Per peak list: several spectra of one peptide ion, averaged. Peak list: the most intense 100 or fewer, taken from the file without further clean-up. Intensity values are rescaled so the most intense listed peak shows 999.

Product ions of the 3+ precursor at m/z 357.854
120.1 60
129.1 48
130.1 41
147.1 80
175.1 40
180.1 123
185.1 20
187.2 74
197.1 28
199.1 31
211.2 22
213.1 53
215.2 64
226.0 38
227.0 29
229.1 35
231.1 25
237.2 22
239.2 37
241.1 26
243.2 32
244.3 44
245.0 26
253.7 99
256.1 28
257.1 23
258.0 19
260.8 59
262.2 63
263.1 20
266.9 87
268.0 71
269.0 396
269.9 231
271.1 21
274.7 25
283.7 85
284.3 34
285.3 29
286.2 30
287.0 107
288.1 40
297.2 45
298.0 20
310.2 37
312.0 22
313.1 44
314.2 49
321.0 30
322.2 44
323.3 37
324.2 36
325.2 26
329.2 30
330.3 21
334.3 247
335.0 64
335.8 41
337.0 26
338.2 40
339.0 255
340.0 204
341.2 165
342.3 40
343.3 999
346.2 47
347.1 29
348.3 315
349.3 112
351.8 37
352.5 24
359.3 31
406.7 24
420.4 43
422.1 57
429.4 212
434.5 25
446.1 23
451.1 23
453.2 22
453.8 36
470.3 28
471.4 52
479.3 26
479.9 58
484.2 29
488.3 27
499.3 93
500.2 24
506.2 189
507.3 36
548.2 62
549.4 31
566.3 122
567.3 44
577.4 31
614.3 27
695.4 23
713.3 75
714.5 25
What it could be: {"DVHTLFPDK": "almost certain"}
Elemental formula: C49H74N12O15; Theoretical neutral mass: 1070.5397 Da; Share of listed intensity explained: 23%; From protein: Probable ubiquitin fusion degradation protein C12B10.01c (SPAC12B10.01c, Q10435); Protein's organism: Schizosaccharomyces pombe
Interpreted peaks:
y1 147.1
y2 262.2
y3^2 180.1
y4 506.2
y4^2 253.7
y7^2 429.4
b2 215.2
b4 453.2
b5 566.3
b5^2 283.7
b6 713.3
b6-H2O^2 348.3
immonium F 120.1
y4 isotope 507.3
b5 isotope 567.3

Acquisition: The sample analysed here came from Schizosaccharomyces pombe. Method used for fragmentation: CID. The fragment scans are low resolution (about ±0.5 m/z).